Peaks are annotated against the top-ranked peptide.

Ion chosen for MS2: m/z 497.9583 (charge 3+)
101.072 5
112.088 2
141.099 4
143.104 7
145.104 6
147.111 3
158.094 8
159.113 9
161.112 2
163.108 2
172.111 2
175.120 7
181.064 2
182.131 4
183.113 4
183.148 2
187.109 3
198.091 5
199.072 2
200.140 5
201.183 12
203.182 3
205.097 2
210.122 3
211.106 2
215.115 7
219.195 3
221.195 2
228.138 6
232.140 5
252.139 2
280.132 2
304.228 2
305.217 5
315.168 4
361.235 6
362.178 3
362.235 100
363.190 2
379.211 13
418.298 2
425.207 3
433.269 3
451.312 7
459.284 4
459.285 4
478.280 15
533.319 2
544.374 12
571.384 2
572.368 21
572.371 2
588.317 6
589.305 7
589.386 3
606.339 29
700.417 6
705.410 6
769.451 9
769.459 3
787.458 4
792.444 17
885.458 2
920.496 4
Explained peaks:
* 175.120 = y1 +R
* 232.140 = y2 +G
* 379.211 = y3 +F
* 478.280 = y4 +V
* 606.339 = y5 +Q
* 705.410 = y6 +V
* 792.444 = y7 +S
* 920.496 = y8 +Q
* 362.235 = b1 +(+304.21)-G
* 459.285 = b2 +P
* 572.371 = b3 +L
* 700.417 = b4 +Q
* 787.458 = b5 +S
* 158.094 = y1-NH3
* 215.115 = y2-NH3
* 362.178 = y3-NH3
* 589.305 = y5-NH3
* 769.451 = b5-H2O
* 544.374 = a3
* 159.113 = internal SV-CO
* 187.109 = internal SV
* 205.097 = internal FG
* 315.168 = internal QSV
* 101.072 = imm(Q)
* 112.088 = imm(R-NH3)
Sequences that fit: {"(+304.21)-GPLQSVQVFGR": "secure, 99%"}
PTMs: an iTRAQ 8-plex tag on the N-terminus
Formula: C60[13C]7H110N19[15N]O18
From protein: Small ribosomal subunit protein uS9 (RPS16, P62249)
Protein positions: 5-15
Species: Homo sapiens
Neutral mass: 1490.853 Da

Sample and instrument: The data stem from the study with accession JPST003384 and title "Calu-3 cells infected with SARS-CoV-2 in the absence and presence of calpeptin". The sample under study is from Homo sapiens. Recorded for this sample: strain: Calu-3; material: cells. The proteins were cleaved with trypsin. Which instrument? TripleTOF 5600.